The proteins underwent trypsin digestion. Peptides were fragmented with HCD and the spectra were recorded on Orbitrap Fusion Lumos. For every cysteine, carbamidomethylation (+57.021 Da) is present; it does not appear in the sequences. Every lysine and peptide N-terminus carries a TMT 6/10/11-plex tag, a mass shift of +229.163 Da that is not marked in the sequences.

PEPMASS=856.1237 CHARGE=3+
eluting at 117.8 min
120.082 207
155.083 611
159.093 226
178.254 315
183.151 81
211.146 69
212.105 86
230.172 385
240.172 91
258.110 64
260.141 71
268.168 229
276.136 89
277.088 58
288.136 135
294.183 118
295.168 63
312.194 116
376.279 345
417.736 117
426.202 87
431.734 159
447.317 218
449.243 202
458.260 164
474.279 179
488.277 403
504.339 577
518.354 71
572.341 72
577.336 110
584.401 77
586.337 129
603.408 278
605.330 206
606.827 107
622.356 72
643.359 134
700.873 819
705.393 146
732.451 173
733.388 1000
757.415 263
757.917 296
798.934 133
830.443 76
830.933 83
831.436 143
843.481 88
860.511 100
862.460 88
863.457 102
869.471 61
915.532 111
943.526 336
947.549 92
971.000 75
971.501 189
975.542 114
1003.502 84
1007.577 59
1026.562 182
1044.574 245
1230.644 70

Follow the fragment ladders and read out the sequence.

The 3+ precursor ion, m/z 856.1237, has neutral mass 2565.349 Da.

The y ions, taken from the C-terminus, build up from water plus a proton (19.018):
y1 376.279: +357.261 = K(+229.16)
y2 447.317: +71.038 = A
y3 504.339: +57.022 = G
y4 603.408: +99.069 = V
y5 732.451: +129.043 = E
y6 860.511: +128.060 = Q
y7 1007.577: +147.066 = F
Subtract the last y ion from the whole peptide (MH+): 1558.78 = a gap (residues unknown)

The b ladder begins at 1.007 (a proton) and is read from the N-terminus:
b2 458.260: +457.253 = a mass that would fit M + P, or N + N, after taking off the terminal +229.16
b3 605.330: +147.070 = F
b4 733.388: +128.058 = Q
b5 830.443: +97.055 = P
b6 943.526: +113.083 = L/I
b7 1044.574: +101.048 = T

Across the two ladders, b 1044.574 to the complement of y 1007.577: 515.21 = a gap (residues unknown)

So far the sequence reads [gap 457.253]FQPLT[gap 515.21]FQEVGAK, with masses in place of the unread parts. Read L as L or I.

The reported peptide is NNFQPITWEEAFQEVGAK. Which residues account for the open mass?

[TMT6plex]-NN accounts for the 457.253 gap (calc. 457.249).
WEEA accounts for the 515.21 gap (calc. 515.202).
The whole peptide comes to 2565.327 Da, against 2565.349 measured.

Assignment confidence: secure, 99%
Fragment assignments:
120.082  Imm-F
159.093  Imm-W
230.172  whole tag
294.183  internal PIT-H2O
312.194  internal PIT
376.279  y1
447.317  y2
458.260  b2
504.339  y3
577.336  a3
603.408  y4
605.330  b3
705.393  a4
732.451  y5
733.388  b4
830.443  b5
843.481  y6-NH3
860.511  y6
915.532  a6
943.526  b6
1007.577  y7
1026.562  b7-H2O
1044.574  b7